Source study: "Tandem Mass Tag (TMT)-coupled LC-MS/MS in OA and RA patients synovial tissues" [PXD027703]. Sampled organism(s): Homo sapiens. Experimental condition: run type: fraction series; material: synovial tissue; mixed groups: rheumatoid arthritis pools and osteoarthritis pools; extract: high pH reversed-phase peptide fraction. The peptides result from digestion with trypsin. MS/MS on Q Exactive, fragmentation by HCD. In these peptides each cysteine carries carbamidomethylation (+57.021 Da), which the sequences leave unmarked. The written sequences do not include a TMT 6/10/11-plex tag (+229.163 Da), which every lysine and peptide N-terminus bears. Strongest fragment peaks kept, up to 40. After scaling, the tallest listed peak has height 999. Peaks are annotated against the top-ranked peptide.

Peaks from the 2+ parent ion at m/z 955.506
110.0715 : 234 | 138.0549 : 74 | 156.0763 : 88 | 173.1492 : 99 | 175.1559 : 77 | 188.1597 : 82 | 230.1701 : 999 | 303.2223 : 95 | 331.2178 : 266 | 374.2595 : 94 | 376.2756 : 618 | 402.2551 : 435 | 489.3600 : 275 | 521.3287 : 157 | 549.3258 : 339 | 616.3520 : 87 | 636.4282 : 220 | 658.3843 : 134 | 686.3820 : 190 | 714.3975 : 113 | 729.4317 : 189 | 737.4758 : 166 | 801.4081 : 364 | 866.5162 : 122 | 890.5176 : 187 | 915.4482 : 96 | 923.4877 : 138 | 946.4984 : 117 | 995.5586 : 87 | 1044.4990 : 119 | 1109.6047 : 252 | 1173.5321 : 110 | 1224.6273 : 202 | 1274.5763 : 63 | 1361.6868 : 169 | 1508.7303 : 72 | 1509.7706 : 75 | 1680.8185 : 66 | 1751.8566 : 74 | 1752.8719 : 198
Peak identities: whole tag = 230.1701 | y1 = 376.2756 | b2 = 402.2551 | b5 = 801.4081 | b3 = 549.3258 | y2 = 489.3600 | b1 = 331.2178 | y7 = 1109.6047 | imm(H) = 110.0715 | y3 = 636.4282 | y8 = 1224.6273 | b4 = 686.3820 | y9 = 1361.6868 | y4 = 737.4758 | a3 = 521.3287 | a4 = 658.3843 | y5 = 866.5162 | b7 = 1044.4990 | p-H2O(2+) = 946.4984 | b8 = 1173.5321 | b6 = 915.4482 | a1 = 303.2223 | a2 = 374.2595 | y6 = 995.5586 | b9 = 1274.5763
Best match: TAFHDNEETFLK
Confidence in the match: near certain, 99%
Chemical formula: C81[13C]8H134N18[15N]2O26
Theoretical neutral mass: 1908.9987 Da
Bonds covered: 11 of 11
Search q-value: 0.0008
Protein: Albumin (ALB, P02768)
Residues: 149-160
Taxon: Homo sapiens
Precursor neutral mass: 1908.997 Da
Peptide ends: one end was not made by the enzyme
Order taken from the database: none